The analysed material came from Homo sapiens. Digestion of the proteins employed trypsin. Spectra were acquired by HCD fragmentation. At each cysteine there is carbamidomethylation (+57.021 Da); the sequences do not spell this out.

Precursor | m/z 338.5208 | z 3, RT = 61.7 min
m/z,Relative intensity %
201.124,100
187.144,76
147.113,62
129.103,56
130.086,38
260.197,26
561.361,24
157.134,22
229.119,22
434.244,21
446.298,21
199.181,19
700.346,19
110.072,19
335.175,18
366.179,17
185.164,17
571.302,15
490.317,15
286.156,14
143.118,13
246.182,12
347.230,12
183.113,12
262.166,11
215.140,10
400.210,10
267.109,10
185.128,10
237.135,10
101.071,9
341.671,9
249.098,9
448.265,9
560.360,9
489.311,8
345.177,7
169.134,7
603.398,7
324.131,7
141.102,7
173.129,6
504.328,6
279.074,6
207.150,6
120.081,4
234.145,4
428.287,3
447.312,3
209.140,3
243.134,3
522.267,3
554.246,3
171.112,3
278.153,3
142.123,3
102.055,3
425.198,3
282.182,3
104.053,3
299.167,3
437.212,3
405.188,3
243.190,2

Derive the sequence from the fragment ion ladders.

For precursor m/z 338.5208 and charge 3+: neutral mass 1012.541 Da.

For the y series, read from the C-terminus and start from water plus a proton (19.018):
y1 147.113: +128.095 = K
y2 278.153: +131.040 = M
y3 335.175: +57.022 = G
y4 434.244: +99.069 = V
y5 571.302: +137.058 = H
y6 700.346: +129.044 = E
Spacing between the final y ion and MH+: 313.20 = a stretch that the mass alone does not identify

Reading, N- to C-terminus: [313.20 Da]EHVGMK (unresolved stretches are given as masses).

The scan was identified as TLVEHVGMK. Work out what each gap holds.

Gap 313.20 -> TLV (313.200)
Its calculated mass is 1012.538 Da, and the precursor gives 1012.541.

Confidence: high
Fragment matches: Imm-E = 102.055 | Imm-M = 104.053 | Imm-H = 110.072 | y1-H2O+ = 129.103 | y1-NH3+ = 130.086 | y1+ = 147.113 | a2+ = 187.144 | b2+ = 215.140 | y2+ = 278.153 | y5++ = 286.156 | y3+ = 335.175 | y6-H2O++ = 341.671 | int(VEH) = 366.179 | y7++ = 400.210 | int(HVGM) = 425.198 | y4+ = 434.244 | y5+ = 571.302 | y6+ = 700.346